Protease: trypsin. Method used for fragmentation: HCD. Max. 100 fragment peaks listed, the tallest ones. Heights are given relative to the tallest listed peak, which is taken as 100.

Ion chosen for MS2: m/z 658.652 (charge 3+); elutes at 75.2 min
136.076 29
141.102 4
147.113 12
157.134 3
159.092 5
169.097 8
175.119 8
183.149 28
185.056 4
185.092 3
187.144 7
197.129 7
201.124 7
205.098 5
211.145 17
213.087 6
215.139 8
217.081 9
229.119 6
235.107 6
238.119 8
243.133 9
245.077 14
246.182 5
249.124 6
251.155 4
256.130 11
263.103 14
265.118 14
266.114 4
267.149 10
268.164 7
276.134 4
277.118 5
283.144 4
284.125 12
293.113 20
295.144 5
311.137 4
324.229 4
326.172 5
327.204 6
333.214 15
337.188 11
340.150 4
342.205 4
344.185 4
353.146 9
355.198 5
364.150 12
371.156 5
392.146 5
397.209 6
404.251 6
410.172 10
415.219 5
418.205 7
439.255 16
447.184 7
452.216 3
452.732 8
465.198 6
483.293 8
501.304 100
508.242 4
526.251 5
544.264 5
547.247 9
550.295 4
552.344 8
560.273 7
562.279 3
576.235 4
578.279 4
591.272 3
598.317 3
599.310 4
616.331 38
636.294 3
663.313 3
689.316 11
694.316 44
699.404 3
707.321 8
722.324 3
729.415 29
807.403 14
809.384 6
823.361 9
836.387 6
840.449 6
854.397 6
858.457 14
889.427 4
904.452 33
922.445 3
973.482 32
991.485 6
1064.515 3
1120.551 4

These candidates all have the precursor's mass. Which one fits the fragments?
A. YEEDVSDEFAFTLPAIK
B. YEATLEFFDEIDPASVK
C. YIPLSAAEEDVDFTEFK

Final answer: B, YEATLEFFDEIDPASVK.

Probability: 0.99
Fragment matches: y1 147.113, y2 246.182, y3 333.214, y4 404.251, y5 501.304, y5++ 251.155, y6 616.331, y7 729.415, y8 858.457, y9 973.482, y10 1120.551, b2 293.113, b3 364.150, b4 465.198, b5 578.279, b6 707.321, b7 854.397, y5-H2O 483.293, y6-H2O 598.317, y6-NH3 599.310, y8-H2O 840.449, b4-H2O 447.184, b5-H2O 560.273, b6-H2O 689.316, b7-H2O 836.387, a2 265.118, int(PA-CO) 141.102, int(PA) 169.097, int(DP-CO) 185.092, int(TL-CO) 187.144, int(TL-H2O) 197.129, int(ID-CO) 201.124, int(DP) 213.087, int(TL) 215.139, int(DE-CO) 217.081, int(ID) 229.119, int(FD-CO) 235.107, int(PAS-H2O) 238.119, int(LE) 243.133, int(DE) 245.077, int(EF-CO) 249.124, int(PAS) 256.130, int(FD) 263.103, int(FF-CO) 267.149, int(EF) 277.118, int(DPA) 284.125, int(FF) 295.144, int(IDP) 326.172, int(PASV) 355.198, int(DPAS) 371.156, int(FDE) 392.146, int(IDPA) 397.209, int(FFD) 410.172, int(EATL) 415.219, Imm-Y 136.076